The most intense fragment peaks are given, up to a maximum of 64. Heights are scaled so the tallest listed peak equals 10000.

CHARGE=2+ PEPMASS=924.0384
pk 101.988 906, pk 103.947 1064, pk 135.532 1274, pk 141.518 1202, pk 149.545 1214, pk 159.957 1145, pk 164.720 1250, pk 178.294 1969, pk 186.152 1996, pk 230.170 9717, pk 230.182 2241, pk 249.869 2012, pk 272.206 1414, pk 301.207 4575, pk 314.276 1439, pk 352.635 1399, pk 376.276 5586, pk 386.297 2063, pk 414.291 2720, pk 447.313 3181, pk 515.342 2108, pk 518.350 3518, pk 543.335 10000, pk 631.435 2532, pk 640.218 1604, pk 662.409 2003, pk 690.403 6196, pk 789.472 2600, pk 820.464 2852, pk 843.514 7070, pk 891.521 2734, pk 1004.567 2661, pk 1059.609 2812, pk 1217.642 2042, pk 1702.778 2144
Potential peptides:
1. [+229.1629]-ALEFVTNPDIAAK[+229.1629] (0.99)
Elemental formula: C79[13C]8H141N17[15N]2O24
Calculated monoisotopic mass: 1846.0606 Da
Precursor mass error: +0.9 ppm
Matched intensity: 66%
Bonds covered: 10 of 12
Species: Canis lupus
Stretches of unproven order: T6-N7, P8-D9
Peak assignments:
pk 101.988 906 "?", pk 103.947 1064 "?", pk 135.532 1274 "?", pk 141.518 1202 "?", pk 149.545 1214 "?", pk 159.957 1145 "?", pk 164.720 1250 "?", pk 178.294 1969 "?", pk 186.152 1996 "?", pk 230.170 9717 "tag ion", pk 230.182 2241 "?", pk 249.869 2012 "?", pk 272.206 1414 "?", pk 301.207 4575 "b1", pk 314.276 1439 "?", pk 352.635 1399 "?", pk 376.276 5586 "y1", pk 386.297 2063 "a2", pk 414.291 2720 "b2", pk 447.313 3181 "y2", pk 515.342 2108 "a3", pk 518.350 3518 "y3", pk 543.335 10000 "b3", pk 631.435 2532 "y4", pk 640.218 1604 "?", pk 662.409 2003 "a4", pk 690.403 6196 "b4", pk 789.472 2600 "b5", pk 820.464 2852 "?", pk 843.514 7070 "y6", pk 891.521 2734 "?", pk 1004.567 2661 "b7", pk 1059.609 2812 "?", pk 1217.642 2042 "?", pk 1702.778 2144 "?"

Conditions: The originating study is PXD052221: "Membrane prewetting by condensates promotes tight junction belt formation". The biological source of the sample is Canis lupus familiaris. Conditions of this sample: strain: MDCK-II. Protein cleavage by trypsin. Measured on Orbitrap Fusion Lumos.